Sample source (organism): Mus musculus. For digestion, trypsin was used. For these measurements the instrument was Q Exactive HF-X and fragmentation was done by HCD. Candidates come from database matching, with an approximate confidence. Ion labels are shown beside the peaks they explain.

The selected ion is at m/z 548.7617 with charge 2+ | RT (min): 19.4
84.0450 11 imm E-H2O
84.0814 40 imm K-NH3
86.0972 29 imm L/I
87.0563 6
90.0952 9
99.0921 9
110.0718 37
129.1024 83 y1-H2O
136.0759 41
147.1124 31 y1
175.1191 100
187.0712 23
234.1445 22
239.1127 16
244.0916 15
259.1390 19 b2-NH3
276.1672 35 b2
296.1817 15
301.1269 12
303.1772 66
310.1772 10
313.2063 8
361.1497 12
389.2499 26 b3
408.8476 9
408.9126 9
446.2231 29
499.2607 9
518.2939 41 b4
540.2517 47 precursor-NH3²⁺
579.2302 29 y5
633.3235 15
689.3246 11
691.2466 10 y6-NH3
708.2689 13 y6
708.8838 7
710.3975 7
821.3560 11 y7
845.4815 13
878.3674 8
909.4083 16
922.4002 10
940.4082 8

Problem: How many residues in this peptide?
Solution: The peptide has 9 residues.

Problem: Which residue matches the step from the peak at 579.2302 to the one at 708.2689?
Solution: Between the peaks lies a gap of 129.0387, matching glutamate (E), for which the residue mass is 129.0426.

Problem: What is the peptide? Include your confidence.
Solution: KFLESDDDK (confidence 0.98)

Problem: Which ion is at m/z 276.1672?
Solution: Ion: b2. m/z: 276.1672. Corresponds to the first 2 residues (KF), charge 1+.

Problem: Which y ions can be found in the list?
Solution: y1, y5, y6 and y7.

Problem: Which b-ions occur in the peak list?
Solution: b2, b3 and b4.

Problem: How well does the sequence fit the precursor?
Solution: +0.4 ppm, based on a calculated m/z of 548.7615.